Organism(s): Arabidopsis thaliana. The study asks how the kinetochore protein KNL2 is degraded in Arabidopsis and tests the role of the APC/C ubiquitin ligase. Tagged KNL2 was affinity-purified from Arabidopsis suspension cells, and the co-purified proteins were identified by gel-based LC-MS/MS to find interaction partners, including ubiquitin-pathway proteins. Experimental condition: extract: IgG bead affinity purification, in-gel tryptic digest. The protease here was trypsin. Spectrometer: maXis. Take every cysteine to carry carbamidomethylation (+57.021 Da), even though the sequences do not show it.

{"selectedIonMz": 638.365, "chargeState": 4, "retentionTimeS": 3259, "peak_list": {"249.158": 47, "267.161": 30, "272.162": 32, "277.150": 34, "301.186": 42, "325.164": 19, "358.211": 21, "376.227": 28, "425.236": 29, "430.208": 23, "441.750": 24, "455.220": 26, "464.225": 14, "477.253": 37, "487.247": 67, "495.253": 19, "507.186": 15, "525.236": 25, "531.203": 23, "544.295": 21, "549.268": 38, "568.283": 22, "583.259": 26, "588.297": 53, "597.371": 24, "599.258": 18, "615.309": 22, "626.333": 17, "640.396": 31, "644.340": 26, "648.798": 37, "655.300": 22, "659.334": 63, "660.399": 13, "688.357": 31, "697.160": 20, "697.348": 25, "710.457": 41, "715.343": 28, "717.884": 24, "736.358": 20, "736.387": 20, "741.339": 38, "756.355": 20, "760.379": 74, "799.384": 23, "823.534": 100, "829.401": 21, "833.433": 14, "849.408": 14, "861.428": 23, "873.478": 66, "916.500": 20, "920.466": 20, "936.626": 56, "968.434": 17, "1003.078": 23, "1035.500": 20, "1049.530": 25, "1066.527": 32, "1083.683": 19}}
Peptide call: YLTGLLGNDHIAAQFLLLHLLSK
Certainty: 0.90
Other contenders: nothing close
Modifications: none; Backbone bonds with an ion: 6 of 22; Order taken from the database: Y1-L2, T3-Q14, H19-K23
Annotation:
| m/z | ion |
|---|---|
| 823.534 | y7+ |
| 936.626 | y8+ |
| 249.158 | a2+ |
| 710.457 | y6+ |
| 277.150 | b2+ |
| 1066.527 | b10-H2O+ |
| 597.371 | y5+ |
| 1083.683 | y9+ |
| 626.333 | b12-NH3++ |